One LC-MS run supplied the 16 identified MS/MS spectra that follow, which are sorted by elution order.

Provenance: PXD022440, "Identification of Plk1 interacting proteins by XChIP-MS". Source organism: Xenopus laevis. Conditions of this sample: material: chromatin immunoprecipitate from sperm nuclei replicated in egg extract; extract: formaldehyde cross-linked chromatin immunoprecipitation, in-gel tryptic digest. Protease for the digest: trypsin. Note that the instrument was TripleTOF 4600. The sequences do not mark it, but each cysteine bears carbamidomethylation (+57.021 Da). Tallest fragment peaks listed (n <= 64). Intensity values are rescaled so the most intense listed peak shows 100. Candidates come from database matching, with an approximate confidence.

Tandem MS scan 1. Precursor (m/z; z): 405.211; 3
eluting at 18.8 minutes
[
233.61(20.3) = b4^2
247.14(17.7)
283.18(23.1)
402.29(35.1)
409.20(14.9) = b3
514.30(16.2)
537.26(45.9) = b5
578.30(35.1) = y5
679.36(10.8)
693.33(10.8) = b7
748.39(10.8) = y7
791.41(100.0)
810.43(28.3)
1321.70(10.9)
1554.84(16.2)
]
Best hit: RDHGAVGLM[Oxidation]NK
ID confidence: near certain

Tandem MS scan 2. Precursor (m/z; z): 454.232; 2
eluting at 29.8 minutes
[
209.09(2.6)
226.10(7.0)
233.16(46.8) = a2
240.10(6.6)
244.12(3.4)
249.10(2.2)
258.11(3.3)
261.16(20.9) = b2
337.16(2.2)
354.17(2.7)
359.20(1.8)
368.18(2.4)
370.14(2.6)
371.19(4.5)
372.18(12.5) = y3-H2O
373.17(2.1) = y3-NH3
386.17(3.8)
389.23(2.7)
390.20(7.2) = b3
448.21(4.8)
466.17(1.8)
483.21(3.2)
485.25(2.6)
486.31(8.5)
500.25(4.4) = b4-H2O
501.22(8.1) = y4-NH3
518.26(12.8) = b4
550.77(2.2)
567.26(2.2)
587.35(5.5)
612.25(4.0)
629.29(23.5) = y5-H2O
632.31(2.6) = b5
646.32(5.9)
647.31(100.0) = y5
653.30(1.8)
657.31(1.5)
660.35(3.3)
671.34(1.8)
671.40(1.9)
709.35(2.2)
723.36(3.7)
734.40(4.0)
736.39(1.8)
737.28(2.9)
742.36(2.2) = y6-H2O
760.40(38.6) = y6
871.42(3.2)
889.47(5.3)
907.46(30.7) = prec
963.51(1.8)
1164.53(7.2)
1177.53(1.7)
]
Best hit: FLEQNEK
ID confidence: near certain

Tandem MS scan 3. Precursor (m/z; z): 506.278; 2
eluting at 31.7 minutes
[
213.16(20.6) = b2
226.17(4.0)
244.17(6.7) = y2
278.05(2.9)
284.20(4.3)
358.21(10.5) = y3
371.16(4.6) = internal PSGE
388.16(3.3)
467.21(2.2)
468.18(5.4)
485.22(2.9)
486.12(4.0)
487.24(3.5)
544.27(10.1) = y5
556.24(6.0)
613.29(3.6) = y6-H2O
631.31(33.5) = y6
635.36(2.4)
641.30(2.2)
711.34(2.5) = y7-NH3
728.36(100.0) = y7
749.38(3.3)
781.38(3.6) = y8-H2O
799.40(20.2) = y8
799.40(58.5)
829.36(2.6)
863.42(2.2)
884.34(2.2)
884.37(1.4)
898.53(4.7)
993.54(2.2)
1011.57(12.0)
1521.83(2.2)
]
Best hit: LVAPSGENPK
ID confidence: near certain

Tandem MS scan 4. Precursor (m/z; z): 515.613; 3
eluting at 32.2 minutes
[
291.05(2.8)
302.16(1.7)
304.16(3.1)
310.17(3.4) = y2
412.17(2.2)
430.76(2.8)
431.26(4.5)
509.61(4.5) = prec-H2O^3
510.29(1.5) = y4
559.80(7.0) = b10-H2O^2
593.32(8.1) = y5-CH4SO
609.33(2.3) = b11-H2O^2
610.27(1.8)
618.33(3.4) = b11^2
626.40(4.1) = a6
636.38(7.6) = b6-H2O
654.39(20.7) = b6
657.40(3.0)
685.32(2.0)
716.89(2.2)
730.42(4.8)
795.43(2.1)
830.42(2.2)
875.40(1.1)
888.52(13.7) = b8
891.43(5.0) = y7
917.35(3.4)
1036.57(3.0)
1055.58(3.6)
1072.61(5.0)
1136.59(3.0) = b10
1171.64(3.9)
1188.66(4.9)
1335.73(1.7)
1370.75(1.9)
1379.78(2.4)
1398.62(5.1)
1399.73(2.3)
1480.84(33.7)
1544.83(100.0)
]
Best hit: LSRPLSPHM[Oxidation]TVYK
ID confidence: very likely

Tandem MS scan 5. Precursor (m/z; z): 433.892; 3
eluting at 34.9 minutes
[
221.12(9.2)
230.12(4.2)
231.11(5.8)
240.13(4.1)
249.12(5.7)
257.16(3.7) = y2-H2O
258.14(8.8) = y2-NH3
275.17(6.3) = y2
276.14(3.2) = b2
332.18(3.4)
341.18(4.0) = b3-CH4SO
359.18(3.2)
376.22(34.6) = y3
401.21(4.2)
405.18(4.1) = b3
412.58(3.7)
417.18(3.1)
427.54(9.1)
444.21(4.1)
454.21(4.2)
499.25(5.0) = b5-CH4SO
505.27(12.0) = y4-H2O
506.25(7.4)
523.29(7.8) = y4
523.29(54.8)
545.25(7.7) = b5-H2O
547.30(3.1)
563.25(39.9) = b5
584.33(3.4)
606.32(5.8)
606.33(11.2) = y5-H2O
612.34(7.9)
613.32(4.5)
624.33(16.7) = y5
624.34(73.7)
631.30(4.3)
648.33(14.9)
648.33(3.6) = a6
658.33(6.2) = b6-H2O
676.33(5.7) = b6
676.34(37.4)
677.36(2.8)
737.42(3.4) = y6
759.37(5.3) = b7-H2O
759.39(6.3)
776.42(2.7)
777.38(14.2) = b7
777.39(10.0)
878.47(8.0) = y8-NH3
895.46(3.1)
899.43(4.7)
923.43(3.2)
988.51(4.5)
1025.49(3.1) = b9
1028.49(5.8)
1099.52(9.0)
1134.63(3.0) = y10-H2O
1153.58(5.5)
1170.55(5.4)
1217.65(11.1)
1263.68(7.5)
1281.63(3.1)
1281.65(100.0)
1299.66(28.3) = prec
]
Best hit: M[Oxidation]KETGLTFTQK
ID confidence: near certain

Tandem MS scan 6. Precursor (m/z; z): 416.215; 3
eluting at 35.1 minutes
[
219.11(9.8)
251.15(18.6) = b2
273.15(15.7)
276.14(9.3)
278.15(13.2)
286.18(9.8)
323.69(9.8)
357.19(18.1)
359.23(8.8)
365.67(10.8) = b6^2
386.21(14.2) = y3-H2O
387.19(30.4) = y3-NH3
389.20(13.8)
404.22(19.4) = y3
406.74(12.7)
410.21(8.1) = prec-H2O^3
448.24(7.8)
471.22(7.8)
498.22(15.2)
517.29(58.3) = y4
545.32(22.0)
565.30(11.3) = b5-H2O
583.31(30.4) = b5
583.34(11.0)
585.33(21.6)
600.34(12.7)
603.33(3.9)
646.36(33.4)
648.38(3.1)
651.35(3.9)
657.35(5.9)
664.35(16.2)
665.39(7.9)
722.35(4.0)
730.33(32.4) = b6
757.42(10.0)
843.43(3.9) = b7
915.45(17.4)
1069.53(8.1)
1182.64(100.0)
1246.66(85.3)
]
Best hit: LHQFGM[Oxidation]IQEK
ID confidence: very likely

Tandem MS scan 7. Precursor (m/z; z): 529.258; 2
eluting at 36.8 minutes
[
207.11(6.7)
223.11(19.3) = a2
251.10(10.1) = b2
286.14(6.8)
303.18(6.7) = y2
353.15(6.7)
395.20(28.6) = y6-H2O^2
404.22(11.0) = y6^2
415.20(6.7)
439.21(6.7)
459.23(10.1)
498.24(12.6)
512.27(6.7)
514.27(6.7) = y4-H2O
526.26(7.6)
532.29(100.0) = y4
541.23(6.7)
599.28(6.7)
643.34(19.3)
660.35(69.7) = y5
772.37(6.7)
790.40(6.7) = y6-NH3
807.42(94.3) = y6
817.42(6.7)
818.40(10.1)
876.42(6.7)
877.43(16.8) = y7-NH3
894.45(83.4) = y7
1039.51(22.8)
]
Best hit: YSFQTQQR
ID confidence: near certain

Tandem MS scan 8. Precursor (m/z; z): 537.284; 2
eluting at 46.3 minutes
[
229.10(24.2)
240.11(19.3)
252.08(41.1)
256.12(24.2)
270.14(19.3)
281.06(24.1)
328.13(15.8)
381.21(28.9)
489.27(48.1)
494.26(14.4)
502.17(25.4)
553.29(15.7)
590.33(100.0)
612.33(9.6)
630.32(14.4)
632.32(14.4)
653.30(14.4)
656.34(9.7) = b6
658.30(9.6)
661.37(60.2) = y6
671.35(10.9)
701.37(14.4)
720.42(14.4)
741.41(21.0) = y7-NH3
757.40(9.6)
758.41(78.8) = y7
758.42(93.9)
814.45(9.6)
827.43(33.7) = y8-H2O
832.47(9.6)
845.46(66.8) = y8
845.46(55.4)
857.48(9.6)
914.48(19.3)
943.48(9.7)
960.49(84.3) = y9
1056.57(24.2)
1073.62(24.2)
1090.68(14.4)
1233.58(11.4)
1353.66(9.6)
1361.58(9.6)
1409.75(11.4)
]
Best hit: IDSPSRSPSK
ID confidence: near certain

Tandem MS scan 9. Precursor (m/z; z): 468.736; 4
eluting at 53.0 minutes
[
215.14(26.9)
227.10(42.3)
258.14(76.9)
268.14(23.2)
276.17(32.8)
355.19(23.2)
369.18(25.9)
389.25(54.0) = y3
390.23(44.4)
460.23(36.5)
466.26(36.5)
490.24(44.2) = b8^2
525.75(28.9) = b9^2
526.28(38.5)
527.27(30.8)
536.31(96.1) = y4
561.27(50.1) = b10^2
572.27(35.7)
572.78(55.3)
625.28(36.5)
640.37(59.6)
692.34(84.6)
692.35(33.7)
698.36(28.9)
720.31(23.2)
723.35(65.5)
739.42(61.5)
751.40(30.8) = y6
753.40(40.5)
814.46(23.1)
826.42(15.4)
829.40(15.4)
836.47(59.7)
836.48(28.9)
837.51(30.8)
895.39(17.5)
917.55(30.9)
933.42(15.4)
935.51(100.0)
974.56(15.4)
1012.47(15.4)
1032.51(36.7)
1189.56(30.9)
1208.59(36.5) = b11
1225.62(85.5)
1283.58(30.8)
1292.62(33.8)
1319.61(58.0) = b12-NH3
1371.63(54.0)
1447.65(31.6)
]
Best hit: KM[Oxidation]FSDKPEAASQFIEK
ID confidence: very likely

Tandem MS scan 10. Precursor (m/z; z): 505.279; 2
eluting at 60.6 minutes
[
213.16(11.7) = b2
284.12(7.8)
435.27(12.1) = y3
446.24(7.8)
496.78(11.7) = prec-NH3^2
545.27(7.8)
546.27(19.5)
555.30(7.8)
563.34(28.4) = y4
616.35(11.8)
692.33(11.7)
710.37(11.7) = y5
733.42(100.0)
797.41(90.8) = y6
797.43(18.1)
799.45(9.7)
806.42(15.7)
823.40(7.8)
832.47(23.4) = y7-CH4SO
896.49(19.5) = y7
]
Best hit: IVSM[Oxidation]QFIR
ID confidence: near certain

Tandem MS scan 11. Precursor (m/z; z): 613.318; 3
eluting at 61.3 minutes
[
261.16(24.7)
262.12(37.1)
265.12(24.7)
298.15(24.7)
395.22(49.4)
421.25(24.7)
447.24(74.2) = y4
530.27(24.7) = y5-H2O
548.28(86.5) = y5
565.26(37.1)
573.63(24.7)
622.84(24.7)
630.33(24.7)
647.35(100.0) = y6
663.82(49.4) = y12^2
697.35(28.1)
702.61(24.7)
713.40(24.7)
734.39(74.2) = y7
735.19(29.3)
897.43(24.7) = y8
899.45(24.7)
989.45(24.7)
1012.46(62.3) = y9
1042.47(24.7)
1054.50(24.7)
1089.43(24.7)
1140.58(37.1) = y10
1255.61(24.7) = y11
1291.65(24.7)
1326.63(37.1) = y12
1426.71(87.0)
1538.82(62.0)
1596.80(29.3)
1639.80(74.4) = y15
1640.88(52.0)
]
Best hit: TPTIVADKDYSVTANSR
ID confidence: near certain

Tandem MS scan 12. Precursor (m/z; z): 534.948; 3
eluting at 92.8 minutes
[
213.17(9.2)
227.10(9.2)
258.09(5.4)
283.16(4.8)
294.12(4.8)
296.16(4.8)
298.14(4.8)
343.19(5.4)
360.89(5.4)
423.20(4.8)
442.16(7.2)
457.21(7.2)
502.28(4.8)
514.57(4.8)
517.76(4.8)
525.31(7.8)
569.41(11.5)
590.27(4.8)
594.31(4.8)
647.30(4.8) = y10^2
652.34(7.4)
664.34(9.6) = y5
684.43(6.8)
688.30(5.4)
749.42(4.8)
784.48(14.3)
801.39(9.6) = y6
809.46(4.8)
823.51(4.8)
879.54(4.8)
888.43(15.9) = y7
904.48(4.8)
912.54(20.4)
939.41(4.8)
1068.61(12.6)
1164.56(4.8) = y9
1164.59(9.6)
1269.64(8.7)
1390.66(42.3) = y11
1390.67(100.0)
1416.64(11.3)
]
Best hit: VLPEYLSHWTTEK
ID confidence: near certain

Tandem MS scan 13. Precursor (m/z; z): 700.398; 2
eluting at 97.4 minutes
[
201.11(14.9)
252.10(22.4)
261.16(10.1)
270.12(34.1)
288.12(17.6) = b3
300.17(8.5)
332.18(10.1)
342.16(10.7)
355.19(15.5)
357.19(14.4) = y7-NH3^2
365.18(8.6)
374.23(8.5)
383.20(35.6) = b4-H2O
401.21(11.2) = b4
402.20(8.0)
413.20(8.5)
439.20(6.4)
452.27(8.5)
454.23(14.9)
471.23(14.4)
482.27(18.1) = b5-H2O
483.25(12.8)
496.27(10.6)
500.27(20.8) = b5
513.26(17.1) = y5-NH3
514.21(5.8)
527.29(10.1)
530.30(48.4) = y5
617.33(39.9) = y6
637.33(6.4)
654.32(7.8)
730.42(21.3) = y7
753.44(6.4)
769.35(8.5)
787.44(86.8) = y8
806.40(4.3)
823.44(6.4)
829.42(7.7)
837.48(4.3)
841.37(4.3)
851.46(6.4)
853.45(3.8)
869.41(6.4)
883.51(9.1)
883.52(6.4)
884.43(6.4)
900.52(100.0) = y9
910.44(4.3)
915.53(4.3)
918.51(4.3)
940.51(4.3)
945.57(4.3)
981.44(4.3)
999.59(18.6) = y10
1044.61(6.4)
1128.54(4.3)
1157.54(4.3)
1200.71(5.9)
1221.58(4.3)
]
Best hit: EASLVLGISPTANK
ID confidence: very likely

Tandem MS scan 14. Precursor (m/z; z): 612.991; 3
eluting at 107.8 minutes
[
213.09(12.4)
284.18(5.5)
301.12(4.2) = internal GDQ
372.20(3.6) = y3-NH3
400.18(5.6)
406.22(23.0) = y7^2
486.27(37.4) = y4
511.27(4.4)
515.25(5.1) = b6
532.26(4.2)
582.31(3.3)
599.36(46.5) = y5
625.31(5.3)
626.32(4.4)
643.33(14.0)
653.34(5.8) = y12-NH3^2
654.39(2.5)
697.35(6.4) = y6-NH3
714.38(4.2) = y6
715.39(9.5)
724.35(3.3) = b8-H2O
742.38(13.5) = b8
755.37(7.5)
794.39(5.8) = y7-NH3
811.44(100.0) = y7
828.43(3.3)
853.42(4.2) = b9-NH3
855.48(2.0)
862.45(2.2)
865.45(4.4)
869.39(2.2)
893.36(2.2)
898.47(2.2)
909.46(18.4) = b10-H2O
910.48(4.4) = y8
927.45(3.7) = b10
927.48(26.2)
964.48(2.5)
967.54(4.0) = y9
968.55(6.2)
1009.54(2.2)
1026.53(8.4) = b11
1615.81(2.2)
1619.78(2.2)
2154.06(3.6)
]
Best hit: TAGLGDQVQGVPDIPVDR
ID confidence: very likely

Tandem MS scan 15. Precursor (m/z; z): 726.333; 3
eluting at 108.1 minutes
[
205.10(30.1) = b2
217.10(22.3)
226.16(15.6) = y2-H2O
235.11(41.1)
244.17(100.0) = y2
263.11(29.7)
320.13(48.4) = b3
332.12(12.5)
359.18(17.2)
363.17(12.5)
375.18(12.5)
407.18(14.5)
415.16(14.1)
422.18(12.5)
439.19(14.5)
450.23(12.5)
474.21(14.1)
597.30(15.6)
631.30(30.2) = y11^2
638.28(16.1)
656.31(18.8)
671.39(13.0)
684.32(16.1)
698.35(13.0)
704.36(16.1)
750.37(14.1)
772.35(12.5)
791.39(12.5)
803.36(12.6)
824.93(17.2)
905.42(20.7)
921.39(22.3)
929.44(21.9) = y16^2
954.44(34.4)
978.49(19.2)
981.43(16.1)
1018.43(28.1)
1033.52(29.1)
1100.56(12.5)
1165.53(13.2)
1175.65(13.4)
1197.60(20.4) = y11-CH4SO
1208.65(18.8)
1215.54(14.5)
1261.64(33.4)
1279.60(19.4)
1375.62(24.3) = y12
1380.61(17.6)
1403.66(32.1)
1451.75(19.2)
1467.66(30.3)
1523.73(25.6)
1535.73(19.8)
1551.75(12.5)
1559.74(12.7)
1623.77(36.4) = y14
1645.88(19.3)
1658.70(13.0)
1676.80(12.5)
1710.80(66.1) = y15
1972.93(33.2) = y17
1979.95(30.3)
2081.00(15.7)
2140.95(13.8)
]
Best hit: GFDFSTFNPHGM[Oxidation]STYIDPK
ID confidence: very likely

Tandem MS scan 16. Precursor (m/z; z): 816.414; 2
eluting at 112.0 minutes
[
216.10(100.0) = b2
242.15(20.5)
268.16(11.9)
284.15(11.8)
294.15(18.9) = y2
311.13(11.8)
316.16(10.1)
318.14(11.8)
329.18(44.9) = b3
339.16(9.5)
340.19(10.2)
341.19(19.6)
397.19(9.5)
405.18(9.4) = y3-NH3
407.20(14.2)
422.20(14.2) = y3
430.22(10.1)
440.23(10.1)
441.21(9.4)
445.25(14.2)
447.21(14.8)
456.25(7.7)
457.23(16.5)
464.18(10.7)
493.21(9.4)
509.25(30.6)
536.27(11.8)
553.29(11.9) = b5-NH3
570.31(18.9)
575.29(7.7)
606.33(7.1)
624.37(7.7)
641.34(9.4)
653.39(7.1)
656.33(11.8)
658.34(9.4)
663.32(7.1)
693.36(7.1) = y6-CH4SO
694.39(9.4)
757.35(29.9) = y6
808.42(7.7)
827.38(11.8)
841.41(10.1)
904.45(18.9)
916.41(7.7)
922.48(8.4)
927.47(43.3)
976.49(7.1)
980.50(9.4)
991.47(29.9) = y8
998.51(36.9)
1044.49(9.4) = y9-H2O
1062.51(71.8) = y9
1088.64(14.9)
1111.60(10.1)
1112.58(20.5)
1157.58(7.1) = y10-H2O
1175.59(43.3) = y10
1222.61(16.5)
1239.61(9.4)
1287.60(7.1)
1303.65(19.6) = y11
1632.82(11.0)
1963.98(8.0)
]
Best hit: TNLQLASFTFSQM[Oxidation]K
ID confidence: near certain